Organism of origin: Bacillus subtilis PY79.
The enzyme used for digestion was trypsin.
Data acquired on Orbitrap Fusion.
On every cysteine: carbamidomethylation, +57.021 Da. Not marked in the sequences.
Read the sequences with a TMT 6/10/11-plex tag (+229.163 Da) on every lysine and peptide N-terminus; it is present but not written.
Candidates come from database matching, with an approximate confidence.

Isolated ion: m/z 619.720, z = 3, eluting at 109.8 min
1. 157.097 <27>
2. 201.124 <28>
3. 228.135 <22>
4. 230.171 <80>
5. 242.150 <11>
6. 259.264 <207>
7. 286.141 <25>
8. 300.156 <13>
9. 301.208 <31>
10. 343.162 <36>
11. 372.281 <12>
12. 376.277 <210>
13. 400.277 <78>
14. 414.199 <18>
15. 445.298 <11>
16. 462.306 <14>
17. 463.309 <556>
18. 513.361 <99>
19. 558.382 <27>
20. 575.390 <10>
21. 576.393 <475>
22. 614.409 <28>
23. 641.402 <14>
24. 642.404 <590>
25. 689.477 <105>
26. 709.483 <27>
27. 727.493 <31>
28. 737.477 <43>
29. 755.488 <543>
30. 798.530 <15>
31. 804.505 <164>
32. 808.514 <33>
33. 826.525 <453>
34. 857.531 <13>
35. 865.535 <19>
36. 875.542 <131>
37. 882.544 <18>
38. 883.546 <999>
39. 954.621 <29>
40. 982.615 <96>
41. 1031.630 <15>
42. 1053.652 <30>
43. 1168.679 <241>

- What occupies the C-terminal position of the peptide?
  K, that is, lysine.

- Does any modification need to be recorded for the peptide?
  The answer is no.

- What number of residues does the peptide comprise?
  Number of residues: 14.

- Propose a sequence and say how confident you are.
  AVLELAGVADILSK, high

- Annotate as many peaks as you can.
  internal GV = 157.097, internal LS = 201.124, internal AGV = 228.135, whole tag = 230.171, internal LAG = 242.150, internal VAD = 286.141, internal ADI = 300.156, b1 = 301.208, internal GVAD = 343.162, a2 = 372.281, y1 = 376.277, b2 = 400.277, y2-H2O = 445.298, y2 = 463.309, b3 = 513.361, y3-H2O = 558.382, y3 = 576.393, a4 = 614.409, b4 = 642.404, y4 = 689.477, a5 = 727.493, b5-H2O = 737.477, b5 = 755.488, a6 = 798.530, y5 = 804.505, b6-H2O = 808.514, b6 = 826.525, y6-H2O = 857.531, b7-H2O = 865.535, y6 = 875.542, b7 = 883.546, a8 = 954.621, b8 = 982.615, y8 = 1031.630, b9 = 1053.652, b10 = 1168.679

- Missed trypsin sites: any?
  No missed sites.

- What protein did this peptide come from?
  Small ribosomal subunit protein uS5 (rpsE, P21467), residues 113 to 126.

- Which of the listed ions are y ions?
  y1, y2, y3, y4, y5, y6 and y8.